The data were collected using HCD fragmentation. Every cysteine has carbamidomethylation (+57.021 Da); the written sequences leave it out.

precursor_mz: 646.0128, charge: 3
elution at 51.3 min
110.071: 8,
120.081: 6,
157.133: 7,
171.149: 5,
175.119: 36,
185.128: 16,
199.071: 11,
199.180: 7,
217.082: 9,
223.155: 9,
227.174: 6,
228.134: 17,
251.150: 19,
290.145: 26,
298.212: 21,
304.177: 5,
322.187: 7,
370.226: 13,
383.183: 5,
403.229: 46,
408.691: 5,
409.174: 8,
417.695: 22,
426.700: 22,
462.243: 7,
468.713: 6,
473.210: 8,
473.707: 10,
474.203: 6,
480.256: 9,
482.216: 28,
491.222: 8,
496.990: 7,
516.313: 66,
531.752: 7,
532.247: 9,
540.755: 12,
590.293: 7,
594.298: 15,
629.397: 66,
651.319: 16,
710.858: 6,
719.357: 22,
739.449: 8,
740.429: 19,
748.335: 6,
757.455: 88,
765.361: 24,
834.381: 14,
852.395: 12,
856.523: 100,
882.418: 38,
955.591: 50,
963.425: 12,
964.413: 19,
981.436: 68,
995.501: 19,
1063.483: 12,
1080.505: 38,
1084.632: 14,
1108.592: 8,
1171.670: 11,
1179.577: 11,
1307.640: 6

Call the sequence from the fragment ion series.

The 3+ precursor at m/z 646.0128 corresponds to a neutral mass of 1935.017 Da.

y ladder as read from the C-terminus, with water plus a proton (19.018) as the base:
y1 175.119: +156.101 = R
y2 290.145: +115.026 = D
y3 403.229: +113.084 = L/I
y4 516.313: +113.084 = L/I
y5 629.397: +113.084 = L/I
y6 757.455: +128.058 = Q
y7 856.523: +99.068 = V
y8 955.591: +99.068 = V
y9 1084.632: +129.041 = E
y10 1171.670: +87.038 = S
Step from the last y ion to MH+: 764.35 = a gap that this step does not resolve

b ions read from the N-terminal end; the starting point is a proton (1.007):
b2 251.150: +250.143 = a gap that fits H + L/I (order open)
b3 322.187: +71.037 = A
b5 480.256: +158.069 = a gap that fits A + S, or G + T (order open)
b6 594.298: +114.042 = N
b7 651.319: +57.021 = G
b8 765.361: +114.042 = N
b9 852.395: +87.034 = S
b10 981.436: +129.041 = E
b11 1080.505: +99.069 = V
b12 1179.577: +99.072 = V
b13 1307.640: +128.063 = Q

What the steps support is <gap 250.143>A<gap 158.069>NGNSEVVQLLLDR; they leave the rest open. L is written for L/I.

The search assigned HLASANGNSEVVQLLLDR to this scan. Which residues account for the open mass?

Gap 250.143 -> HL (250.143)
Gap 158.069 -> SA (158.069)
Whole peptide: calculated 1935.017 Da, measured 1935.017.

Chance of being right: 0.99
Peak labels:
110.071 imm H
175.119 y1
199.071 int. SE-H2O
199.180 int. LL-CO
217.082 int. SE
223.155 a2
227.174 int. LL
228.134 int. VQ
251.150 b2
290.145 y2
304.177 b3-H2O
322.187 b3
370.226 y6-H2O 2+
383.183 b8 2+
403.229 y3
417.695 b9-H2O 2+
426.700 b9 2+
462.243 b5-H2O
480.256 b5
482.216 b10-H2O 2+
491.222 b10 2+
516.313 y4
531.752 b11-H2O 2+
532.247 b11-NH3 2+
540.755 b11 2+
590.293 b12 2+
594.298 b6
629.397 y5
651.319 b7
710.858 b14 2+
739.449 y6-H2O
740.429 y6-NH3
748.335 b8-NH3
757.455 y6
765.361 b8
834.381 b9-H2O
852.395 b9
856.523 y7
955.591 y8
963.425 b10-H2O
964.413 b10-NH3
981.436 b10
1063.483 b11-NH3
1080.505 b11
1084.632 y9
1171.670 y10
1179.577 b12
1307.640 b13
Probably co-isolated: ALLLYGADIESK, 2+, precursor 646.86. Ions: b2 185.128, b3 298.212, y7 719.357, y8 882.418, y9 995.501, y10 1108.592